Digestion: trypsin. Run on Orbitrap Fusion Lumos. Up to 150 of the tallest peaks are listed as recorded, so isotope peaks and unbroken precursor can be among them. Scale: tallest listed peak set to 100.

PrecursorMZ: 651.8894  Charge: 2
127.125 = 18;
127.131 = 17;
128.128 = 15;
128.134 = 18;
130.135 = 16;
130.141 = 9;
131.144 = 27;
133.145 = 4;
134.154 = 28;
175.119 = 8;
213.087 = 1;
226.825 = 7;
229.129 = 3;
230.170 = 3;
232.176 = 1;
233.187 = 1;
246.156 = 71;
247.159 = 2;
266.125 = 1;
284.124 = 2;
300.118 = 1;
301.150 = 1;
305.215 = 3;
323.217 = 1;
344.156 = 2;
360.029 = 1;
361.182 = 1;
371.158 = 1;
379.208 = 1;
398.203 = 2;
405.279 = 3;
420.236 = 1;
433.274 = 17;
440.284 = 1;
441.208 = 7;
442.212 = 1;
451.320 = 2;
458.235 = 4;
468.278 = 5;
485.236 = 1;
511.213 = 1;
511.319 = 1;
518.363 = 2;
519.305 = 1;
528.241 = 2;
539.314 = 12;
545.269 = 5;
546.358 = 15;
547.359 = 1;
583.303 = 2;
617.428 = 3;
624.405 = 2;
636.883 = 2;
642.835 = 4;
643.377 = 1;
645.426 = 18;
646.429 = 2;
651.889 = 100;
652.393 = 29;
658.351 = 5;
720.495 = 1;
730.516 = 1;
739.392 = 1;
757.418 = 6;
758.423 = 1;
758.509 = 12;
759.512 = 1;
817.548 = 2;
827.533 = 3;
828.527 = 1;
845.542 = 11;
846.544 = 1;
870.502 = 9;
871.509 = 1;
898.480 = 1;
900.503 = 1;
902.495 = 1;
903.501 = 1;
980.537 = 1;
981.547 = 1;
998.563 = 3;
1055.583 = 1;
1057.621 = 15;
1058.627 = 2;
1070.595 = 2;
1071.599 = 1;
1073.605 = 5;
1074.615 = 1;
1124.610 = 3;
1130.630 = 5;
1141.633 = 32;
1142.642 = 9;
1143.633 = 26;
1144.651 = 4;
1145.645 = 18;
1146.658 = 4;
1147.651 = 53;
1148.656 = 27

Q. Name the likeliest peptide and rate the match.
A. {"[+304.2071]-QLVLSPDAR": "99%"}

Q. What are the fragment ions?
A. y1 at 175.119, y2 at 246.156, y3 at 361.182, y4 at 458.235, y5 at 545.269, y6 at 658.351, y7 at 757.418, y8 at 870.502, b1 at 433.274, b2 at 546.358, b3 at 645.426, b4 at 758.509, b5 at 845.542, b7 at 1057.621, y2-NH3 at 229.129, y3-NH3 at 344.156, y4-NH3 at 441.208, y5-NH3 at 528.241, b5-H2O at 827.533, a1 at 405.279, a2 at 518.363, a3 at 617.428, a4 at 730.516, a5 at 817.548, prec-NH3²⁺ at 643.377, prec²⁺ at 651.889, int(PD) at 213.087, int(PDA) at 284.124, int(SPD) at 300.118, int(SPDA) at 371.158, intact tag at 305.215, reporter at 127.125, reporter at 127.131, reporter at 128.128, reporter at 128.134, reporter at 130.135, reporter at 130.141, reporter at 131.144, reporter at 133.145, reporter at 134.154, y2 isotope at 247.159, y4-NH3 isotope at 442.212, b2 isotope at 547.359, b3 isotope at 646.429, prec²⁺ isotope at 652.393, y7 isotope at 758.423, b4 isotope at 759.512, b5 isotope at 846.544, y8 isotope at 871.509, b7 isotope at 1058.627

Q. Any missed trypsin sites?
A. The peptide contains none.